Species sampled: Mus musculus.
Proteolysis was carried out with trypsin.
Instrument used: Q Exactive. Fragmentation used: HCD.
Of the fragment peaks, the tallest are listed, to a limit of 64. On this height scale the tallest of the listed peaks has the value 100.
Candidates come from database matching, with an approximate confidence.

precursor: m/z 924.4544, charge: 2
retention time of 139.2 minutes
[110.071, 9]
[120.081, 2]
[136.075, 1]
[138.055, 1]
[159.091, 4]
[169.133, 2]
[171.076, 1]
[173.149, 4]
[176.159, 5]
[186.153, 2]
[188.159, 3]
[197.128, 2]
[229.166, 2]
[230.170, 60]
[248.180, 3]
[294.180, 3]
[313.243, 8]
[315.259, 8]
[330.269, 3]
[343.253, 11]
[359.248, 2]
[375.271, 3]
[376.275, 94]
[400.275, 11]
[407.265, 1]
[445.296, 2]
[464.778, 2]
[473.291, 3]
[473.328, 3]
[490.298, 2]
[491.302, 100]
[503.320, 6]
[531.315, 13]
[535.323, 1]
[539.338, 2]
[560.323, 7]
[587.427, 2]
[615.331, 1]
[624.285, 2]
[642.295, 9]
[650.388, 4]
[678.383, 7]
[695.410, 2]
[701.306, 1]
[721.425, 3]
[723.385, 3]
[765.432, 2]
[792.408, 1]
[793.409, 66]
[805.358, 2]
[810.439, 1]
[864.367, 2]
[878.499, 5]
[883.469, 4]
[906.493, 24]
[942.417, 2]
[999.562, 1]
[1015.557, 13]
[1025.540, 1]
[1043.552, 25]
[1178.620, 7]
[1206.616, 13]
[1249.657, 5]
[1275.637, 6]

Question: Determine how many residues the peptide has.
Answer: Peptide length = 11 residues.

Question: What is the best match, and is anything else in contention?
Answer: (tmt)-LGMFDLHYC(triox)DK(tmt)
Confidence: strong, 90%

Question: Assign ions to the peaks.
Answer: 491.302 (y_2), 376.275 (y_1), 793.409 (b_5), 230.170 (cleaved tag), 1043.552 (b_7), 906.493 (b_6), 531.315 (b_3), 1015.557 (a_7), 1206.616 (b_8), 400.275 (b_2), 343.253 (b_1), 110.071 (immonium H), 642.295 (y_3), 315.259 (a_1), 678.383 (b_4), 1178.620 (a_8), 503.320 (a_3), 878.499 (a_6), 650.388 (a_4), 473.291 (y_2-H2O), 120.081 (immonium F), 942.417 (y_5), 805.358 (y_4), 359.248 (y_1-NH3), 624.285 (y_3-H2O), 136.075 (immonium Y), 1025.540 (b_7-H2O)

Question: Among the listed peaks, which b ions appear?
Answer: b1, b2, b3, b4, b5, b6, b7 and b8.